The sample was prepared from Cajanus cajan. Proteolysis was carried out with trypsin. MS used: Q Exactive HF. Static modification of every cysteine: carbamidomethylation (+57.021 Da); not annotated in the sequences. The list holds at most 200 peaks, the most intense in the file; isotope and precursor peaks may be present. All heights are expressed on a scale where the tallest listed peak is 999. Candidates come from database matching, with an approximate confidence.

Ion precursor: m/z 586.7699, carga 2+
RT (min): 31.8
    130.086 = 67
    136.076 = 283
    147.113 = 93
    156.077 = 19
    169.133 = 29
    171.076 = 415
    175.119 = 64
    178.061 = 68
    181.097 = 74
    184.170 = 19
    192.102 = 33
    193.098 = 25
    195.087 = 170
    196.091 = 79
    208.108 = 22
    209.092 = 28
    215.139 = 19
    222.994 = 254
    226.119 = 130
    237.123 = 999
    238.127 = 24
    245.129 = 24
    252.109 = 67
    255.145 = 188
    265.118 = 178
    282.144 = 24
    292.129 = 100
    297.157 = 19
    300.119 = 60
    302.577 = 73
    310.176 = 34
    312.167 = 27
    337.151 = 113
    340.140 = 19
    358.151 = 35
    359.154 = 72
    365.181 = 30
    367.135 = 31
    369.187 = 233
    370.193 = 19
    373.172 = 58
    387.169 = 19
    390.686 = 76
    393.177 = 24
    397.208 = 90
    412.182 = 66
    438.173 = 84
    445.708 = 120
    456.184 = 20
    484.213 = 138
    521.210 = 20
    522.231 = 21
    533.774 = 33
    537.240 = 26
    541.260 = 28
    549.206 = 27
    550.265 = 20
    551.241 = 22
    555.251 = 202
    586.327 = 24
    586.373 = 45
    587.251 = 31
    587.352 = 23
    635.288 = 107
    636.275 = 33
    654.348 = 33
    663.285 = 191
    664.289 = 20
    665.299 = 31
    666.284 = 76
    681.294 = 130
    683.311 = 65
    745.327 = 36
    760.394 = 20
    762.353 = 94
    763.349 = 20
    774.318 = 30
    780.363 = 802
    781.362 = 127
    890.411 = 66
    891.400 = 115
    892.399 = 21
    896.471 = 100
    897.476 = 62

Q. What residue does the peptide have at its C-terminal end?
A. V, valine.

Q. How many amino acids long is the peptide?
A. 11 residues long.

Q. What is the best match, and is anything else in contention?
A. TYQPQADGGHV
Confidence in the match: 99%
Close rivals: -

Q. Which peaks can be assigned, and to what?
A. Imm-Y = 136.076, internal GH = 195.087, internal QP = 226.119, a2+ = 237.123, a2+ isotope = 238.127, internal GGH = 252.109, y2+ = 255.145, b2+ = 265.118, internal YQ = 292.129, internal PQA = 297.157, y3+ = 312.167, a3+ = 365.181, internal DGGH = 367.135, y4+ = 369.187, y4+ isotope = 370.193, y8++ = 390.686, b3+ = 393.177, internal PQAD = 412.182, y9-H2O++ = 445.708, y5+ = 484.213, y6-H2O+ = 537.240, y6+ = 555.251, y7-H2O+ = 665.299, y7-NH3+ = 666.284, y7+ = 683.311, y8-H2O+ = 762.353, y8+ = 780.363, y8+ isotope = 781.362, y9-H2O+ = 890.411, y9-NH3+ = 891.400, y9-NH3+ isotope = 892.399

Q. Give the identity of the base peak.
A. You are looking at a2+ at m/z 237.123, which corresponds to the first 2 residues (TY), charge 1+, minus CO.

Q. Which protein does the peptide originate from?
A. UPF0664 stress-induced protein C29B12.11c (KK1_004268, A0A151ST26), residues 196 to 206.

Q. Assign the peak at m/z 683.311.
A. m/z 683.311 = y7+; the last 7 residues (QADGGHV), charge 1+.

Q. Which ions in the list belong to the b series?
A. b2 and b3.